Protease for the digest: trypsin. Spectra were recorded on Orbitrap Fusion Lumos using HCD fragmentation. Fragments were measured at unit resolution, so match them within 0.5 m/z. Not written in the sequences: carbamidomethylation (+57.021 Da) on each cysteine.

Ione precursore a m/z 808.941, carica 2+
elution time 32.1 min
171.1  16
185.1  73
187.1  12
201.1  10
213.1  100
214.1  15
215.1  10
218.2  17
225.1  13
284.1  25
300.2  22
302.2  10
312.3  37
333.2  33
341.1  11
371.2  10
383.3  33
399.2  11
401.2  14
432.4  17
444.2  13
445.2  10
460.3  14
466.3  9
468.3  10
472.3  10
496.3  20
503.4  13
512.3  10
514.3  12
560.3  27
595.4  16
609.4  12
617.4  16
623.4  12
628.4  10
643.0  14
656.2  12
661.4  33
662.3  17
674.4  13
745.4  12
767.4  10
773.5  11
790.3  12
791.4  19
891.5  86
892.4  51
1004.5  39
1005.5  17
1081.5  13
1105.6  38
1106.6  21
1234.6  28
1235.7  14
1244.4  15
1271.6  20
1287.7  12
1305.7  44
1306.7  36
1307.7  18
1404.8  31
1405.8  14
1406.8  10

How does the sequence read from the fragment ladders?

The precursor m/z of 808.941 at charge 2+ translates to a neutral mass of 1615.867 Da.

The y ions, taken from the C-terminus, build up from water plus a proton (19.018):
y2 218.2: +199.2 = a gap that fits A + K/Q (order open)
y3 333.2: +115.0 = D
y4 432.4: +99.2 = V
y5 503.4: +71.0 = A
y6 560.3: +56.9 = G
y7 661.4: +101.1 = T
y8 790.3: +128.9 = E
y9 891.5: +101.2 = T
y10 1004.5: +113.0 = L/I
y11 1105.6: +101.1 = T
y12 1234.6: +129.0 = E
y13 1305.7: +71.1 = A
y14 1404.8: +99.1 = V
From the last y ion to the whole peptide (MH+): 212.1 = a gap that fits D + P, or L/I + V (order open)

b ladder from the N-terminus, baseline proton = 1.007:
b2 213.1: +212.1 = a gap that fits D + P, or L/I + V (order open)
b3 312.3: +99.2 = V
b4 383.3: +71.0 = A
b5 512.3: +129.0 = E

These steps get as far as (212.1 Da)VAETLTETGAVD(199.2 Da), leaving the gaps open. Leu and Ile weigh the same, so both are written L.

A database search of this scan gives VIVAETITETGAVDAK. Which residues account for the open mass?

VI accounts for the 212.1 gap (calc. 212.152).
AK accounts for the 199.2 gap (calc. 199.132).
Total: 1615.867 Da calculated, 1615.867 Da from the precursor.

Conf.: 99%
Peak labels: {"218.2": "y2", "333.2": "y3", "432.4": "y4", "503.4": "y5", "560.3": "y6", "661.4": "y7", "790.3": "y8", "891.5": "y9", "1004.5": "y10", "1105.6": "y11", "1234.6": "y12", "1305.7": "y13", "1404.8": "y14", "213.1": "b2", "312.3": "b3", "383.3": "b4", "512.3": "b5", "201.1": "y2-17", "1287.7": "y13-18", "595.4": "b6-18", "185.1": "a2", "662.3": "y7 M+1", "892.4": "y9 M+1", "1005.5": "y10 M+1", "1106.6": "y11 M+1", "1235.7": "y12 M+1", "1306.7": "y13 M+1", "1405.8": "y14 M+1"}